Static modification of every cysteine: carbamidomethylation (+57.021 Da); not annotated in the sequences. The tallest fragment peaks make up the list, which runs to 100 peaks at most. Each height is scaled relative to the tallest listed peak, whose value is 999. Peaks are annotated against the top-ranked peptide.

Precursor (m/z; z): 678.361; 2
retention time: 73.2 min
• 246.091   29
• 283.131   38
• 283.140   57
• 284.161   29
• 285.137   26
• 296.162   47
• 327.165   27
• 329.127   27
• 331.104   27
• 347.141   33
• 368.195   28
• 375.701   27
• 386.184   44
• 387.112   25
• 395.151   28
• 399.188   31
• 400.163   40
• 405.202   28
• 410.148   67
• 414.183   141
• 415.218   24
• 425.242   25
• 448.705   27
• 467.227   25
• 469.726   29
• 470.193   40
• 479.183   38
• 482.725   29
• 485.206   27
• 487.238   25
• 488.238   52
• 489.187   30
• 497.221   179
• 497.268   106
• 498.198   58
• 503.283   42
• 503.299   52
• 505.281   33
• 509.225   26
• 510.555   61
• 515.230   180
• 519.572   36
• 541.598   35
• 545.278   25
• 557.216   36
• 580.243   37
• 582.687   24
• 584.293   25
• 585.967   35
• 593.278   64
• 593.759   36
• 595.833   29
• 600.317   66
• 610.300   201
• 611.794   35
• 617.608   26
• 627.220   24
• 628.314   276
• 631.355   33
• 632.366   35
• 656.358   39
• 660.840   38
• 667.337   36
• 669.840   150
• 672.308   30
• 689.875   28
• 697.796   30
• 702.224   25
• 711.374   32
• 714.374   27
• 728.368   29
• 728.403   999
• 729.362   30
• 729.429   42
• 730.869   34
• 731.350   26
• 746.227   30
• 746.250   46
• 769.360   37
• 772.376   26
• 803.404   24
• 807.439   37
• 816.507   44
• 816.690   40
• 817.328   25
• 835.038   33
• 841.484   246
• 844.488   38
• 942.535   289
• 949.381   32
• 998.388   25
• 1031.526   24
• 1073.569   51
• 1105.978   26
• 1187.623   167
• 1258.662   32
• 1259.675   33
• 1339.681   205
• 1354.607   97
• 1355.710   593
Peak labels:
503.30 → y4
631.36 → y5 +Q
728.40 → y6 +P
841.48 → y7 +I
942.54 → y8 +T
1073.57 → y9 +M
1187.62 → y10 +N
1258.66 → y11 +A
283.14 → b3 +PAN
414.18 → b4 +M
515.23 → b5 +T
628.31 → b6 +I
711.37 → y6-NH3
497.22 → b5-H2O
498.20 → b5-NH3
610.30 → b6-H2O
386.18 → a4
487.24 → a5
600.32 → a6
669.84 → prec-NH3(2+)
1355.71 → prec
246.09 → NM internal
327.17 → PQT internal
329.13 → NMT-H2O internal
347.14 → NMT internal
1259.68 → y11 iso1
Putative peptide: PANMTIPQTNLR [0.99]
PTMs: none | Molecular formula: C57H98N18O18S | Calculated mass: 1354.7027 Da | Cleavage: one end was not made by the enzyme

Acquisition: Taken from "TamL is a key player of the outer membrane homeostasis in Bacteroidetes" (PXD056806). Sample source (organism): Flavobacterium johnsoniae. Recorded for this sample: medium: CYE medium. Protease for the digest: trypsin. MS/MS acquired on timsTOF Pro.